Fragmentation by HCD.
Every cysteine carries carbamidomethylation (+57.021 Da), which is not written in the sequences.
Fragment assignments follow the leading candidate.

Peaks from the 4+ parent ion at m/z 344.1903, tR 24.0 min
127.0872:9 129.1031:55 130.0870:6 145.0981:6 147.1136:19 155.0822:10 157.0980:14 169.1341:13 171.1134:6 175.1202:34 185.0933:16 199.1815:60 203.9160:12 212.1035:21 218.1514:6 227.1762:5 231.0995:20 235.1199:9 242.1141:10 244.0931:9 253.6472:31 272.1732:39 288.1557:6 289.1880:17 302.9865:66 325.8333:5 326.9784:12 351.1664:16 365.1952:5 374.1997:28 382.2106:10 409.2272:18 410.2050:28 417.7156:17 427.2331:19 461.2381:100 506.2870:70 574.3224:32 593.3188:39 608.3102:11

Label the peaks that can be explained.
* 157.0980 = b3++
* 175.1202 = y1
* 242.1141 = int SGP
* 253.6472 = y4++
* 272.1732 = y2
* 288.1557 = y5-H2O++
* 365.1952 = y7-H2O++
* 374.1997 = y7++
* 382.2106 = b8-H2O++
* 410.2050 = b4-NH3
* 417.7156 = y8++
* 427.2331 = b4
* 506.2870 = y4
* 593.3188 = y5

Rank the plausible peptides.
SKPNISGPSPHPR
Confidence: 99%
Other contenders: none found

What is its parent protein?
F-box only protein 42 (FBXO42, Q6P3S6), residues 271 to 283.

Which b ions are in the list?
b3 and b4.

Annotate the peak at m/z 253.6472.
The peak at m/z 253.6472 is y4++: the last 4 residues (PHPR), charge 2+.